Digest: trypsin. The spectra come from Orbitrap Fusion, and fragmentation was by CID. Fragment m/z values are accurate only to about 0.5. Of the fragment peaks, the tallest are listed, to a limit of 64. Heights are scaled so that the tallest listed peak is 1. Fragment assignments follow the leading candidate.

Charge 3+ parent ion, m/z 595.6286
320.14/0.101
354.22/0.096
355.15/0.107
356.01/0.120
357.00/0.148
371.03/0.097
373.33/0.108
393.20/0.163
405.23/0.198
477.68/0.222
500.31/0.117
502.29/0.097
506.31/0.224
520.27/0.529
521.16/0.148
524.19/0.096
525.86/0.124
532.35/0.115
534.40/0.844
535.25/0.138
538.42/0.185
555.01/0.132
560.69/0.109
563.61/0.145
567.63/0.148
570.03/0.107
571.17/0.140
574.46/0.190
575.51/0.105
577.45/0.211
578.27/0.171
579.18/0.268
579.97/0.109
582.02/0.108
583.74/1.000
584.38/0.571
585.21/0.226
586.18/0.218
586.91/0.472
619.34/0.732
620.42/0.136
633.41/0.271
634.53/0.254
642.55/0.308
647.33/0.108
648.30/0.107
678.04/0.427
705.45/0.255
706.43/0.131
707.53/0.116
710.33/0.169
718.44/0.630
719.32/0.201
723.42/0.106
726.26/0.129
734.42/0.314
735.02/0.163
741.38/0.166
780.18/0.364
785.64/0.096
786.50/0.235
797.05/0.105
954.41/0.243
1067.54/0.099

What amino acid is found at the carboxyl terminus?
Arginine, written R.

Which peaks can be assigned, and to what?
405.23 = y3; 477.68 = b8^2; 502.29 = y4-H2O; 520.27 = y4; 521.16 = y4 M+1; 534.40 = b9^2; 538.42 = y9^2; 583.74 = b10^2; 619.34 = y5; 620.42 = y5 M+1; 633.41 = b11^2; 710.33 = b6; 718.44 = y6; 719.32 = y6 M+1; 741.38 = b13^2; 797.05 = b14-H2O^2; 954.41 = b8; 1067.54 = b9

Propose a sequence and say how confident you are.
HEIC[Carbamidomethyl]AVDEIVVDTER
Posterior probability: 99%